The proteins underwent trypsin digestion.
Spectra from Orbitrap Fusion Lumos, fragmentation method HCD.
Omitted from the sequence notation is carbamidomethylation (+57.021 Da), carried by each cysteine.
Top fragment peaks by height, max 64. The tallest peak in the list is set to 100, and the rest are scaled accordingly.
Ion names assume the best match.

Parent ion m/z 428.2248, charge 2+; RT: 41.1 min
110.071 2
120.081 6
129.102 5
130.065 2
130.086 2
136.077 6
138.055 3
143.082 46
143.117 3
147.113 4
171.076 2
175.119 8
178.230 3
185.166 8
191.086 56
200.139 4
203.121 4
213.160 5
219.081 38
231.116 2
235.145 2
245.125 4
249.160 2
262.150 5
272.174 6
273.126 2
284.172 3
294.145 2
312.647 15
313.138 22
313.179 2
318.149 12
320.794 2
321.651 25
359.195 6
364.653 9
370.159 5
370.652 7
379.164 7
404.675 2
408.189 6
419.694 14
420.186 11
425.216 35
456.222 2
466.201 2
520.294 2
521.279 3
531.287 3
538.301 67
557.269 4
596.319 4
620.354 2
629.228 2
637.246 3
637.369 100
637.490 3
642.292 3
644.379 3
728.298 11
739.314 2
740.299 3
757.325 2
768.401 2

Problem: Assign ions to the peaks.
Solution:
- y(1) +R, 175.119
- y(2) +S, 262.150
- y(3) +Y, 425.216
- y(4) +L, 538.301
- y(5) +V, 637.369
- b(2) +SM, 219.081
- b(3) +V, 318.149
- y(2)-NH3, 245.125
- y(3)-NH3, 408.189
- y(4)-H2O, 520.294
- y(4)-NH3, 521.279
- a(2), 191.086
- int. VL-CO, 185.166
- int. MV-CO, 203.121
- int. VL, 213.160
- int. MV, 231.116
- Imm-Y, 136.077

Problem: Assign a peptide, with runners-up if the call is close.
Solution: SMVLYSR
Match probability: 0.99